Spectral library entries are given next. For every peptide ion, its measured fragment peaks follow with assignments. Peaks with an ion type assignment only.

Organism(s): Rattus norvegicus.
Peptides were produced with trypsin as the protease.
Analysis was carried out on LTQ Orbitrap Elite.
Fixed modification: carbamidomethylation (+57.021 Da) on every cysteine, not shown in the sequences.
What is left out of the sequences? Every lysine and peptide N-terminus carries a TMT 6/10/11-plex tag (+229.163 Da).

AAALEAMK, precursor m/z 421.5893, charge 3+
102.055	27	E immonium
104.053	14	M immonium
230.170	24	whole tag
254.162	3	y2^2+
273.213	4	a1
301.207	9	b1
344.249	5	a2
359.249	2	y1-17
372.245	34	b2
376.276	82	y1
415.287	16	a3
443.282	100	b3
507.316	37	y2
528.371	8	a4
556.366	51	b4
578.354	33	y3
657.415	5	a5
685.408	32	b5
689.384	7	y4-18
707.396	8	y4
756.445	6	b6
Confidence: 0.99

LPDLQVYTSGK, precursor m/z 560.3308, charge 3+
101.071	23	Q immonium
136.076	59	Y immonium
230.170	94	whole tag
343.255	35	b1
376.276	91	y1
433.297	28	y2
446.248	14	y10^3+
520.329	37	y3
555.334	100	b3
621.377	43	y4
668.418	29	b4
768.487	11	a5
784.442	28	y5
796.479	70	b5
Confidence: 0.99

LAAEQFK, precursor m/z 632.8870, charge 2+
102.055	3	E immonium
120.081	25	F immonium
230.170	100	whole tag
315.260	14	a1
343.254	25	b1
376.276	28	y1
386.297	4	a2
414.292	16	b2
457.334	3	a3
485.328	9	b3
523.344	13	y2
586.375	4	a4
614.371	15	b4
624.378	3	precursor-17^2+
651.402	10	y3
714.439	3	a5
742.429	10	b5
780.444	7	y4
851.482	10	y5
889.497	5	b6
922.520	18	y6
Confidence: 0.99

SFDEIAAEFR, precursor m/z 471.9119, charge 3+
102.055	17	E immonium
115.087	9	internal-AA-28
120.081	21	F immonium
143.082	10	internal-AA
158.092	17	y1-17
175.119	30	y1
201.087	6	internal-AE
230.171	24	whole tag
272.125	8	internal-AAE
305.160	23	y2-17
317.202	20	b1
322.187	38	y2
451.229	19	y3
464.270	16	b2
522.266	35	y4
579.298	95	b3
593.304	84	y5
680.345	29	a4
706.396	6	y6
708.340	100	b4
821.432	7	b5
Confidence: 0.99

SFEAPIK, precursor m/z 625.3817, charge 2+
230.170	100	whole tag
277.118	3	internal-FE
289.207	10	a1
317.202	24	b1
376.276	56	y1
436.276	10	a2
464.271	13	b2
489.359	9	y2
565.318	14	a3
586.413	64	y3
593.313	50	b3
616.376	6	precursor-18^2+
636.356	10	a4
657.450	29	y4
664.351	43	b4
761.404	5	b5
786.491	8	y5
846.495	3	a6
874.489	8	b6
933.563	9	y6
Confidence: 0.99